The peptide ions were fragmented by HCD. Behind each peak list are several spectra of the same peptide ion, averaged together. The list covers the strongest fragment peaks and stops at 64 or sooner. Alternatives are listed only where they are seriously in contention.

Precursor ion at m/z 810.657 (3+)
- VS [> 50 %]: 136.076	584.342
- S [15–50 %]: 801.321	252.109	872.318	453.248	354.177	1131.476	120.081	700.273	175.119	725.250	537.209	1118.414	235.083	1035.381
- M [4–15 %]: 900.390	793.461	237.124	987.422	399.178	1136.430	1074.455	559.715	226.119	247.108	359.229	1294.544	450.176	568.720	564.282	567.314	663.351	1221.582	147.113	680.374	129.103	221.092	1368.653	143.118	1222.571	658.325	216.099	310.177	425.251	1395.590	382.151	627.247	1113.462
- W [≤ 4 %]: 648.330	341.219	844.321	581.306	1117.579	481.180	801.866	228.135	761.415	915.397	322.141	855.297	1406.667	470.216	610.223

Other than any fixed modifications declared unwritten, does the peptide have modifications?
Yes. To be listed: carbamidomethylation on C19.

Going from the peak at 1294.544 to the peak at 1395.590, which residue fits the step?
The gap equals 101.046 and corresponds to threonine (T), which has a residue mass of 101.048.

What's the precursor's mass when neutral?
2428.949 Da; that is (m/z − 1.00728) times 3.

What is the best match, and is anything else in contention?
HNGGDEDFYTYGSSVTYSC(cam)DR
Match probability: 99%

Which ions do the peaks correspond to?
120.081 F immonium | 136.076 Y immonium | 175.119 y1 | 221.092 YG internal | 235.083 b2-NH3 | 252.109 b2 | 322.141 TYG internal | 450.176 y3 | 481.180 b5 | 537.209 y4 | 559.715 b10-H2O++ | 568.720 b10++ | 610.223 b6 | 700.273 y5 | 725.250 b7 | 801.321 y6 | 844.321 a8 | 855.297 b8-NH3 | 872.318 b8 | 900.390 y7 | 987.422 y8 | 1035.381 b9 | 1074.455 y9 | 1113.462 y10-H2O | 1118.414 b10-H2O | 1131.476 y10 | 1136.430 b10 | 1294.544 y11 | 1395.590 y12

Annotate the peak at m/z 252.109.
m/z 252.109 is labelled b2, which refers to the first 2 residues (HN), charge 1+.

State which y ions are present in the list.
y1, y3, y4, y5, y6, y7, y8, y9, y10, y11 and y12.

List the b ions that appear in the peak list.
b2, b5, b6, b7, b8, b9 and b10.